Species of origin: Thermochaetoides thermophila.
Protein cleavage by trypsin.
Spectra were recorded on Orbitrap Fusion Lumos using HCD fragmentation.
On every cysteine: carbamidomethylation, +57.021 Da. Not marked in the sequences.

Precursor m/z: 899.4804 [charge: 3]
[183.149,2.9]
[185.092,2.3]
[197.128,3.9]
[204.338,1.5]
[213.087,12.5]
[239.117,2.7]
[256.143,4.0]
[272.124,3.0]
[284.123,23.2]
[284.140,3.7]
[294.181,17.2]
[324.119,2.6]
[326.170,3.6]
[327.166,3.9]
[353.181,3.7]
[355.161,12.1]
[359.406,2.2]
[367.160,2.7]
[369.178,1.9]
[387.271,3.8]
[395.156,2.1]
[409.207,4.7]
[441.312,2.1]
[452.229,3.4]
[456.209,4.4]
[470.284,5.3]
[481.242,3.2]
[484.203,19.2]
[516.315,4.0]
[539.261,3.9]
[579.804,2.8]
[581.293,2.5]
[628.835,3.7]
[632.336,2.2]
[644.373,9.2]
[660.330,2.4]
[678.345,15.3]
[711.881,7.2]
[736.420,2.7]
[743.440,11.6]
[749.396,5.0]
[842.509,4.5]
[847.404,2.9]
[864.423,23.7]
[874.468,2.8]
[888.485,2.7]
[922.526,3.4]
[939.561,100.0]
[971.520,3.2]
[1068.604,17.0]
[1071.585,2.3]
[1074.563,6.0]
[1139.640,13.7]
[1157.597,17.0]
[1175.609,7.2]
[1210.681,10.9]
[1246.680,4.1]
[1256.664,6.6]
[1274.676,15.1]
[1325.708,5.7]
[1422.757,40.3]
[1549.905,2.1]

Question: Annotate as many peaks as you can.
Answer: y3 +LVR (387.271) | y4 +E (516.315) | y5 +Q (644.373) | y6 +V (743.440) | y7 +V (842.509) | y8 +P (939.561) | y8(2+) (470.284) | y9 +E (1068.604) | y10 +A (1139.640) | y11 +A (1210.681) | y12 +D (1325.708) | y13 +P (1422.757) | y13(2+) (711.881) | b2 +WP (284.140) | b4 +PA (452.229) | b5 +S (539.261) | b7 +PI (749.396) | b8 +D (864.423) | b10 +PI (1074.563) | b11 +T (1175.609) | b12 +V (1274.676) | y24-H2O(2+) (1246.680) | b11-H2O (1157.597) | b12-H2O (1256.664) | a2 (256.143) | int(SP) (185.092) | int(VP) (197.128) | int(DP) (213.087) | int(AAE) (272.124) | int(PDA) (284.123) | int(PID) (326.170) | int(PPAS) (353.181) | int(PDAA) (355.161) | int(AAEP) (369.178) | int(PDAAE) (484.203) | int(PASPID) (581.293)

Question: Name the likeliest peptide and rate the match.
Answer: WPPASPIDPITVPDAAEPVVQELVR (confidence 98%)

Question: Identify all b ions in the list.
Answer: b2, b4, b5, b7, b8, b10, b11 and b12.

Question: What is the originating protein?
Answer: MICOS complex subunit MIC60 (CTHT_0073820, G0SHY5, Chaetomium thermophilum), residues 308 to 332.

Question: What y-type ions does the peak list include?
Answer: y3, y4, y5, y6, y7, y8, y9, y10, y11, y12 and y13.